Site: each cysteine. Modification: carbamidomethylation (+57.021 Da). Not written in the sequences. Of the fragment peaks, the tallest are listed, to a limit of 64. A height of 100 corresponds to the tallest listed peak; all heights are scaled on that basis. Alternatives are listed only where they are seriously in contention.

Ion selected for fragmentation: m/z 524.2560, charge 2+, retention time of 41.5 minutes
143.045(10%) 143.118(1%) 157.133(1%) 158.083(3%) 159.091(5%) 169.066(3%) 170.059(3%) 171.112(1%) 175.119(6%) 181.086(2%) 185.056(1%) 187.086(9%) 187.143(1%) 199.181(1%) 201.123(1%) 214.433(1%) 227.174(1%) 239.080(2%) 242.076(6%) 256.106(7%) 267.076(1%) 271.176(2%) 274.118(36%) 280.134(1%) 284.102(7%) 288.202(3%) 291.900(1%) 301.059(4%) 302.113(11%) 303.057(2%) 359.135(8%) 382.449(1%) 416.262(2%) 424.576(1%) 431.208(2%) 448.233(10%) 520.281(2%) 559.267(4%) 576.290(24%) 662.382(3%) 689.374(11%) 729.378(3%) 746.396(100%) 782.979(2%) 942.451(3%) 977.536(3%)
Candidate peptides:
#1 DWGLQCLR (0.99)
Chemical formula: C45H70N14O13S; Calculated mass: 1046.4967 Da; Mass error: +0.7 ppm; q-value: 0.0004; Residues the ladder does not order: D1-W2
Labelled peaks: 143.118 = internal GL-CO, 159.091 = immonium W, 171.112 = internal GL, 175.119 = y1, 271.176 = y2-NH3, 274.118 = a2, 280.134 = y4-NH3++, 284.102 = b2-H2O, 288.202 = y2, 302.113 = b2, 359.135 = b3, 431.208 = y3-NH3, 448.233 = y3, 559.267 = y4-NH3, 576.290 = y4, 689.374 = y5, 746.396 = y6

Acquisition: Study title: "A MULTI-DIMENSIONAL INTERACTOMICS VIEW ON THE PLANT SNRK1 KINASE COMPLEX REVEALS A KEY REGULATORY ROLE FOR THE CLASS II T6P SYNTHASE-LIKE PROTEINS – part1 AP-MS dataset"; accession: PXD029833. The sample analysed here came from Arabidopsis thaliana. enzyme=trypsin.